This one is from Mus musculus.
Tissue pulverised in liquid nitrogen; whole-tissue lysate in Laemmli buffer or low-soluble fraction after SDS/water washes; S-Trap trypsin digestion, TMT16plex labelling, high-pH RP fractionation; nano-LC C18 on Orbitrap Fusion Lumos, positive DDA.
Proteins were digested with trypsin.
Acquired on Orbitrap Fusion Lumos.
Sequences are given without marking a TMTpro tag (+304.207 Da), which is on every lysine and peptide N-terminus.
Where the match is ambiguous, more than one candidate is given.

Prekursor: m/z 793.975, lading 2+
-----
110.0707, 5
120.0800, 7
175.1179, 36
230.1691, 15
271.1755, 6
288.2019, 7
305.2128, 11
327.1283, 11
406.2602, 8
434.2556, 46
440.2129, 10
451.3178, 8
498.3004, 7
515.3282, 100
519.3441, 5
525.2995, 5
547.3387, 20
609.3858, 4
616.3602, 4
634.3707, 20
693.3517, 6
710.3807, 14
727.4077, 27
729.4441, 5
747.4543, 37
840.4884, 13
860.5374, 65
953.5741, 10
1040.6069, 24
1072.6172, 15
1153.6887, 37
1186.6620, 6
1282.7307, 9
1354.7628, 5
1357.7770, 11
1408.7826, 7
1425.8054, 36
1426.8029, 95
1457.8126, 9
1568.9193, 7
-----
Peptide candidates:
- EISLLPDNLLR [99%]
Calculated mass: 1585.9364 Da
Share of listed intensity explained: 70%
Backbone bonds with an ion: 9 of 10
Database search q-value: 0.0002
Protein: [Pyruvate dehydrogenase (acetyl-transferring)] kinase isozyme 1, mitochondrial (Pdk1, Q8BFP9)
Species: Mus musculus
Order not shown by the fragments: P6-D7
Assigned peaks: y1 +R = 175.1179, y2 +L = 288.2019, y4 +NL = 515.3282, y6 +PD = 727.4077, y7 +L = 840.4884, y8 +L = 953.5741, y9 +S = 1040.6069, y10 +I = 1153.6887, b1 +E = 434.2556, b2 +I = 547.3387, b3 +S = 634.3707, b4 +L = 747.4543, b5 +L = 860.5374, b7 +PD = 1072.6172, b8 +N = 1186.6620, y2-NH3 = 271.1755, y4-NH3 = 498.3004, y6-NH3 = 710.3807, b3-H2O = 616.3602, b4-H2O = 729.4441, a1 = 406.2602, a2 = 519.3441, internal PDN = 327.1283, internal LPDN = 440.2129, intact tag = 305.2128